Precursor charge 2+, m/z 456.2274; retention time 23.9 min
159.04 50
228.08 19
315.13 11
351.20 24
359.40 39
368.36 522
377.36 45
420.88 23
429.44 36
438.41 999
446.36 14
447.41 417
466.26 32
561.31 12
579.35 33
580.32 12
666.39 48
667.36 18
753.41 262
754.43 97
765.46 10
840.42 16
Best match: ASSSLDGFK
Confidence: 99%
Molecular formula: C39H62N10O15; Monoisotopic mass: 910.4396 Da; Precursor error: +0.7 ppm; Matched intensity: 59%; Bond coverage: 7 of 8; Residues whose order the peaks leave open: G7-F8
Marked peaks:
159.04 50 [b2]
228.08 19 [b3-H2O]
315.13 11 [b4-H2O]
351.20 24 [y3]
359.40 39 [?]
368.36 522 [y7-H2O 2+]
377.36 45 [y7 2+]
420.88 23 [y8 2+]
429.44 36 [?]
438.41 999 [?]
446.36 14 [?]
447.41 417 [p-H2O 2+]
466.26 32 [y4]
561.31 12 [?]
579.35 33 [y5]
580.32 12 [y5 M+1]
666.39 48 [y6]
667.36 18 [y6 M+1]
753.41 262 [y7]
754.43 97 [y7 M+1]
765.46 10 [b8]
840.42 16 [?]

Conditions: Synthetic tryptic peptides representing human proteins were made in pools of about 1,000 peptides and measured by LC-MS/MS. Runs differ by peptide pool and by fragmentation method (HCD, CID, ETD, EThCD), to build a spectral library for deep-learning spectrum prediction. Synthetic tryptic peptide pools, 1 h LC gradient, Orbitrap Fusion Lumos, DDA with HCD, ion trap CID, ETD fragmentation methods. The sample: run type: standard; material: synthetic tryptic peptide pool. MS/MS fragmentation: CID. MS2 resolution: low (0.5 m/z tolerance). Material: synthetic peptides.